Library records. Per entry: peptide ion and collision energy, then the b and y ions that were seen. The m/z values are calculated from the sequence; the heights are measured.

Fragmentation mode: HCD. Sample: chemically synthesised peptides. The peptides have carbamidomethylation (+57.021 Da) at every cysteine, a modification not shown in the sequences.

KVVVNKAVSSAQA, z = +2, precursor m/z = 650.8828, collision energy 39
218.114; 93 "y2"
228.171; 64 "b2"
289.151; 21 "y3"
327.239; 100 "b3"
370.245; 21 "b7^2"
426.307; 64 "b4"
540.350; 36 "b5"
633.320; 14 "y7"
668.445; 29 "b6"
739.482; 50 "b7"
838.551; 43 "b8"
925.583; 14 "b9"
974.527; 7 "y10"
1012.615; 7 "b10"
1073.595; 14 "y11"

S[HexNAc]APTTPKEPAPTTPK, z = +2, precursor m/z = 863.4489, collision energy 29
147.113; 1 "y1"
244.166; 29 "y2"
345.213; 2 "y3"
533.301; 4 "y10^2"
543.314; 9 "y5"
583.824; 7 "y11^2"
682.875; 100 "y13^2"
711.404; 15 "y7"
718.393; 2 "y14^2"
840.446; 4 "y8"
1065.594; 42 "y10"
1166.642; 6 "y11"
1267.689; 1 "y12"
1364.742; 12 "y13"

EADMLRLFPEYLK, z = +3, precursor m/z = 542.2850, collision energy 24
147.113; 3 "y1"
325.181; 31 "y5^2"
398.716; 4 "y6^2"
423.260; 6 "y3"
533.308; 23 "y8^2"
552.303; 4 "y4"
589.850; 42 "y9^2"
649.356; 100 "y5"
655.370; 19 "y10^2"
712.884; 43 "y11^2"
748.403; 9 "y12^2"
796.424; 6 "y6"
909.508; 1 "y7"

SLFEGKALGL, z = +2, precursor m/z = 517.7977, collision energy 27
132.102; 8 "y1"
189.123; 18 "y2"
201.123; 56 "b2"
302.207; 2 "y3"
348.192; 13 "b3"
373.245; 2 "y4"
417.740; 46 "y8^2"
474.282; 1 "y9^2"
477.234; 3 "b4"
501.340; 4 "y5"
558.361; 69 "y6"
662.351; 2 "b6"
687.404; 53 "y7"
733.388; 7 "b7"
834.472; 100 "y8"
846.472; 9 "b8"
903.493; 5 "b9"

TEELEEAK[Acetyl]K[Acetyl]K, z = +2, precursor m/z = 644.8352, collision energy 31
147.113; 9 "y1"
231.098; 100 "b2"
317.218; 39 "y2"
360.140; 64 "b3"
465.269; 2 "y7^2"
473.224; 8 "b4"
487.324; 29 "y3"
558.361; 42 "y4"
602.267; 3 "b5"
687.404; 53 "y5"
731.309; 1 "b6"
816.446; 71 "y6"
929.530; 49 "y7"
1058.573; 54 "y8"
1187.615; 2 "y9"

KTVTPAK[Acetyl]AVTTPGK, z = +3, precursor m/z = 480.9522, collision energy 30
147.113; 6 "y1"
204.134; 8 "y2"
230.150; 1 "b2"
264.163; 2 "b5^2"
301.187; 100 "y3"
301.679; 3 "y6^2"
329.218; 3 "b3"
384.734; 20 "b7^2"
402.235; 19 "y4"
420.253; 8 "b8^2"
422.250; 9 "y8^2"
430.266; 29 "b4"
503.282; 44 "y5"
506.295; 8 "y10^2"
527.319; 2 "b5"
556.819; 2 "y11^2"
598.356; 17 "b6"
602.351; 41 "y6"
673.388; 66 "y7"
768.461; 19 "b7"
839.499; 24 "b8"
843.493; 10 "y8"
914.531; 2 "y9"

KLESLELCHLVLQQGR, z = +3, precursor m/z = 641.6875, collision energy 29
175.119; 5 "y1"
232.140; 6 "y2"
242.186; 9 "b2"
360.199; 10 "y3"
371.229; 5 "b3"
407.239; 2 "b7^2"
458.261; 2 "b4"
475.780; 19 "y8^2"
488.258; 24 "y4"
555.795; 67 "y9^2"
571.345; 3 "b5"
601.342; 59 "y5"
612.338; 51 "y10^2"
661.860; 22 "b11^2"
676.859; 13 "y11^2"
700.410; 100 "y6"
718.403; 6 "b12^2"
733.401; 14 "y12^2"
776.917; 36 "y13^2"
782.432; 2 "b13^2"
813.494; 54 "y7"
841.438; 80 "y14^2"
897.980; 67 "y15^2"
950.553; 18 "y8"
973.502; 20 "b8"
1110.561; 14 "b9"
1223.668; 3 "y10"

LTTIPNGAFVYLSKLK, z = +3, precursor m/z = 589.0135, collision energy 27
147.113; 4 "y1"
215.139; 15 "b2"
260.197; 1 "y2"
316.187; 2 "b3"
376.239; 1 "y6^2"
425.773; 1 "y7^2"
475.324; 2 "y4"
499.308; 2 "y8^2"
563.337; 2 "y10^2"
588.408; 3 "y5"
620.358; 2 "y11^2"
668.885; 100 "y12^2"
697.388; 1 "b7"
725.427; 11 "y13^2"
751.471; 7 "y6"
753.422; 14 "b14^2"
775.951; 15 "y14^2"
809.964; 2 "b15^2"
826.475; 12 "y15^2"
850.540; 4 "y7"
997.608; 4 "y8"
1125.667; 2 "y10"
1336.762; 5 "y12"

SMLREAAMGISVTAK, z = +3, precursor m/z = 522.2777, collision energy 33
147.113; 27 "y1"
218.150; 13 "y2"
219.080; 8 "b2"
309.157; 3 "b5^2"
309.695; 2 "y6^2"
319.198; 26 "y3"
344.676; 3 "b6^2"
380.195; 7 "b7^2"
403.726; 4 "y8^2"
418.266; 10 "y4"
488.265; 4 "b4"
505.298; 71 "y5"
617.308; 11 "b5"
618.382; 15 "y6"
673.877; 36 "y13^2"
675.404; 83 "y7"
688.345; 27 "b6"
739.397; 4 "y14^2"
759.382; 100 "b7"
806.444; 20 "y8"
877.481; 5 "y9"
890.422; 14 "b8"
947.444; 36 "b9"

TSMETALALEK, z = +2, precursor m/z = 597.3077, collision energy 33
147.113; 48 "y1"
189.087; 68 "b2"
276.155; 34 "y2"
320.127; 9 "b3"
389.239; 44 "y3"
449.170; 9 "b4"
460.277; 55 "y4"
503.268; 4 "y9^2"
573.361; 32 "y5"
644.398; 50 "y6"
734.339; 3 "b7"
745.445; 100 "y7"
805.376; 3 "b8"
874.488; 81 "y8"
1005.529; 53 "y9"
1092.561; 12 "y10"

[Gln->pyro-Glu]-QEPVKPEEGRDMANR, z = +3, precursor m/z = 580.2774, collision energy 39
175.119; 15 "y1"
241.082; 4 "b2"
289.162; 2 "y2"
338.135; 11 "b3"
360.199; 2 "y3"
410.198; 15 "y7^2"
474.719; 12 "y8^2"
491.239; 12 "y4"
539.241; 4 "y9^2"
587.767; 100 "y10^2"
606.266; 5 "y5"
651.815; 34 "y11^2"
701.349; 17 "y12^2"
749.875; 9 "y13^2"